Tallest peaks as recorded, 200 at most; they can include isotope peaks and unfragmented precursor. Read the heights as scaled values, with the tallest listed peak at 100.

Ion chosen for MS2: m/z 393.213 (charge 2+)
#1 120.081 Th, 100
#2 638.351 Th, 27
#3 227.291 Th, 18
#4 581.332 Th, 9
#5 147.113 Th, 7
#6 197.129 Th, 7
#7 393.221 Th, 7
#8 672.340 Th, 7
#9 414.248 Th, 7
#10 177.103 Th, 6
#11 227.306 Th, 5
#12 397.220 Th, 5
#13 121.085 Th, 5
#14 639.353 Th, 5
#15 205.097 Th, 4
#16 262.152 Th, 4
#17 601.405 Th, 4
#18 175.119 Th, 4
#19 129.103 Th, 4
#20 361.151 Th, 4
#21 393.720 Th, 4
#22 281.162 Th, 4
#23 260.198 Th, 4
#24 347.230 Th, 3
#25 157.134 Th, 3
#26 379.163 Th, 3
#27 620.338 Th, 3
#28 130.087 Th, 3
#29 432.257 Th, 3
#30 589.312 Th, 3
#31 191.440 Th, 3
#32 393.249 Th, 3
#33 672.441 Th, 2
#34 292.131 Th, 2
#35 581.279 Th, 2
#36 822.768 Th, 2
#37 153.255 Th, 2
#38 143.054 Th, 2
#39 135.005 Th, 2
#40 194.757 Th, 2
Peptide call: FGSFSLK - 0.95
Monoisotopic mass: 784.4119 Da
Backbone bonds with an ion: 6 of 6
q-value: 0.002
Identified fragments: imm F (120.081); imm F isotope (121.085); y1-H2O (129.103); y1-NH3 (130.087); y1 (147.113); a2 (177.103); b2 (205.097); y2 (260.198); b3 (292.131); y3 (347.230); int GSFS (379.163); y5 (581.332); y6-H2O (620.338); y6 (638.351); y6 isotope (639.353)

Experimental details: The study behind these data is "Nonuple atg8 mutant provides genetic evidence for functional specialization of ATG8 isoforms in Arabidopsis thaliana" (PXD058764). Biological source: Arabidopsis thaliana. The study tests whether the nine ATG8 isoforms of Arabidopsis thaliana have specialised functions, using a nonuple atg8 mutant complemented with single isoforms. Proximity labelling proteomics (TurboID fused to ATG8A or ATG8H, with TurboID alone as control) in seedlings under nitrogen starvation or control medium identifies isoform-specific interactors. Conditions of this sample: strain: Col-0; material: seedlings, 7-day-old; extract: streptavidin pull-down of biotinylated proteins, on-bead trypsin digest. The digesting enzyme was trypsin. Instrument: Orbitrap Exploris 480 (fragmentation by HCD).